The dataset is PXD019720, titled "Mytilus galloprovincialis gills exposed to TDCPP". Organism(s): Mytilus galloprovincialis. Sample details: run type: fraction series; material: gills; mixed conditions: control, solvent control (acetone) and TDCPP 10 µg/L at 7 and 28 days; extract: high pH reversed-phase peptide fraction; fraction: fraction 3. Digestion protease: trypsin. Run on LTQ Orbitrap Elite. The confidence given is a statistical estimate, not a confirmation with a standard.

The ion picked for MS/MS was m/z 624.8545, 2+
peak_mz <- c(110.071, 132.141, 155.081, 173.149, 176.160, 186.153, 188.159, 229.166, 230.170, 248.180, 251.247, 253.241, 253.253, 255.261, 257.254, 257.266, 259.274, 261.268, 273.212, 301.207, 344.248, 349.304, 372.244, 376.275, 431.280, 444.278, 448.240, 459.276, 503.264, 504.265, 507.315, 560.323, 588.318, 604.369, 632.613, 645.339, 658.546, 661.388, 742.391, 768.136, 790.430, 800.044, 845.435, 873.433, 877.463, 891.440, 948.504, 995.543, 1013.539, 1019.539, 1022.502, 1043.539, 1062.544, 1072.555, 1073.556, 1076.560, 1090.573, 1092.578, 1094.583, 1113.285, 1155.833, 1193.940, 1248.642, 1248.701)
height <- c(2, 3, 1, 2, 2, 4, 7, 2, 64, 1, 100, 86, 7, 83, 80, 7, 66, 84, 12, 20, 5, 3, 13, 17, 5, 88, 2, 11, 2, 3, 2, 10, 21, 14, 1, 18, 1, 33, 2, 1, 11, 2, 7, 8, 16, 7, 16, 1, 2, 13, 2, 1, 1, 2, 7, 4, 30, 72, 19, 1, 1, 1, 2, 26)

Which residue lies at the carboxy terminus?
K (lysine).

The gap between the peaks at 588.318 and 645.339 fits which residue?
The gap equals 57.021 and corresponds to glycine (G), which has a residue mass of 57.021.

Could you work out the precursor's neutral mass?
1247.694 Da, i.e. (m/z − 1.00728) × 2.

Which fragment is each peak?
{"376.275": "y1+", "507.315": "y2+", "604.369": "y3+", "661.388": "y4+", "790.430": "y5+", "877.463": "y6+", "948.504": "y7+", "301.207": "b1+", "372.244": "b2+", "459.276": "b3+", "588.318": "b4+", "645.339": "b5+", "742.391": "b6+", "873.433": "b7+", "273.212": "a1+", "344.248": "a2+", "431.280": "a3+", "560.323": "a4+", "845.435": "a7+", "1248.701": "parent+", "230.170": "cleaved tag"}

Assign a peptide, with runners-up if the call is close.
(+229.16)-AASEGPMK(+229.16)
ID confidence: 99%